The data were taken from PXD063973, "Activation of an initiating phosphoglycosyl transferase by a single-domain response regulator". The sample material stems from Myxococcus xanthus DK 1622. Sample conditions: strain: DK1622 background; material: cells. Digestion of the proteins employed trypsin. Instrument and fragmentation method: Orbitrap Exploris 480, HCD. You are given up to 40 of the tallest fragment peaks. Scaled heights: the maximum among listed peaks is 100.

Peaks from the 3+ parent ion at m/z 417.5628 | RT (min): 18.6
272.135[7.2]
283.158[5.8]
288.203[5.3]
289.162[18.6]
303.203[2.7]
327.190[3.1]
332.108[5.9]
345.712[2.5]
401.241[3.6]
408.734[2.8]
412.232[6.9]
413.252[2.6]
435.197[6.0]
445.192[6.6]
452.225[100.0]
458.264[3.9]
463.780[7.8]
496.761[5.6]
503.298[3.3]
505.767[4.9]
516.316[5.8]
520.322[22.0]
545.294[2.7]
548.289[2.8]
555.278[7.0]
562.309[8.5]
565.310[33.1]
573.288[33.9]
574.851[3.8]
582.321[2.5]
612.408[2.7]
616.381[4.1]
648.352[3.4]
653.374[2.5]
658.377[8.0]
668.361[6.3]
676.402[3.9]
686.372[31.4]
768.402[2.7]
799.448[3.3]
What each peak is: 289.162 -> y2 +NR, 452.225 -> y3 +Y, 565.310 -> y4 +L, 283.158 -> y4^2+, 458.264 -> b4, 573.288 -> b5 +D, 686.372 -> b6 +L, 272.135 -> y2-NH3, 435.197 -> y3-NH3, 555.278 -> b5-H2O, 668.361 -> b6-H2O, 545.294 -> a5, 658.377 -> a6, 332.108 -> int SED, 445.192 -> int LSED
What it could be:
* KLSEDLLYNR, 0.99
Chemical formula: C55H91N15O18; Calculated monoisotopic mass: 1249.6667 Da; Error: -0.1 ppm; Matched intensity: 70%; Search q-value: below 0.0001; Species: Myxococcus xanthus; Measured neutral mass: 1249.667 Da; Order not fixed by the main ion series: K1-E4, N9-R10